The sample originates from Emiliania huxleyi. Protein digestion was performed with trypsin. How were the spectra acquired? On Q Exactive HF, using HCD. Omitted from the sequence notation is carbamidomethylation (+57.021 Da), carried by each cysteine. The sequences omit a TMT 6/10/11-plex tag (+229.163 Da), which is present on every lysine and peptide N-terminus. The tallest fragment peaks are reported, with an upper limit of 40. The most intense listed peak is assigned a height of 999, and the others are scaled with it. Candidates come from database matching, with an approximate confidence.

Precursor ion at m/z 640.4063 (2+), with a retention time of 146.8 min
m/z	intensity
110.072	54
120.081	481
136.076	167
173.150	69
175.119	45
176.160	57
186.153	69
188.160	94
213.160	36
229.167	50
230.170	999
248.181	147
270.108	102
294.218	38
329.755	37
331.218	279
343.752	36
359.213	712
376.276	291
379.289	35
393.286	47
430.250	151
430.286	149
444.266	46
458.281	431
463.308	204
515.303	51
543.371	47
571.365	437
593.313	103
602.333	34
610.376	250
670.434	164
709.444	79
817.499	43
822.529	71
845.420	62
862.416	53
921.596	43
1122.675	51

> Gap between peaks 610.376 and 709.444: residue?
A residue mass of 99.068, that of valine (V), matches the observed gap of 99.068.

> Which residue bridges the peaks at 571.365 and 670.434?
gap=99.069; residue=valine (V); residue mass=99.068

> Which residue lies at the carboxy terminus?
Lysine [K].

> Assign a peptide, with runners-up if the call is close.
EVLVFSK
ID confidence: 99%

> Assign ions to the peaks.
376.276 [y1 +K], 463.308 [y2 +S], 610.376 [y3 +F], 709.444 [y4 +V], 822.529 [y5 +L], 921.596 [y6 +V], 359.213 [b1 +E], 458.281 [b2 +V], 571.365 [b3 +L], 670.434 [b4 +V], 817.499 [b5 +F], 331.218 [a1], 430.286 [a2], 543.371 [a3], 213.160 [internal VL], 120.081 [imm(F)], 230.170 [whole tag]

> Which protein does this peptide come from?
Peptidase C14 caspase domain-containing protein (EHUX00137_LOCUS22872, A0A6V2SCC4), residues 160 to 166; number of other genes with the same peptide: 4.

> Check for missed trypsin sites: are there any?
No missed sites.

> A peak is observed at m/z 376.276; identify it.
m/z 376.276 is assigned as y1, that is, the last residue (K), charge 1+.